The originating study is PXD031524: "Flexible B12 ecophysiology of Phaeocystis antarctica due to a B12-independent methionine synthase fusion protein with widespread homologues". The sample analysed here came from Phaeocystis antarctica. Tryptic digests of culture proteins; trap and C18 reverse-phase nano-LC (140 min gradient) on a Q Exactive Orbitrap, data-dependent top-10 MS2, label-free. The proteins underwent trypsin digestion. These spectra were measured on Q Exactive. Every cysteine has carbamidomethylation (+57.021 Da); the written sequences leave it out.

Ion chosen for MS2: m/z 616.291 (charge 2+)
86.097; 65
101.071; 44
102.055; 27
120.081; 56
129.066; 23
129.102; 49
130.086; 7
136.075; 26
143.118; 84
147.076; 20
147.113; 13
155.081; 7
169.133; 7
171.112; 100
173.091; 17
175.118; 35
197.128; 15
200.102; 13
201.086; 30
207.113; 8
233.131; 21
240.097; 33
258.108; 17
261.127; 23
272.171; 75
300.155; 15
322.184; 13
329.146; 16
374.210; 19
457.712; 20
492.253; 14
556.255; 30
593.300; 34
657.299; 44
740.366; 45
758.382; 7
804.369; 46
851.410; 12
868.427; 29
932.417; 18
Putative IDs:
1. VAEQFTAM[Dioxidation]FR: high
Explained intensity: 47%
Bonds covered: 7 of 9
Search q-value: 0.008
Source protein: Tubulin beta chain (PANT1444_LOCUS3371, A0A7S0E3J5)
Position in protein: 381-390
Taxon: Phaeocystis antarctica
Neutral mass: 1230.567 Da
Residues the ladder does not order: V1-A2, A7-M8
Explained peaks:
y1 175.12
y2 322.18
y4 556.26
y5 657.30
y6 804.37
y7 932.42
b2 171.11
b3 300.16
y7-18^2 457.71
a2 143.12
int AEQ 329.15
imm Q 101.07
imm E 102.06
imm F 120.08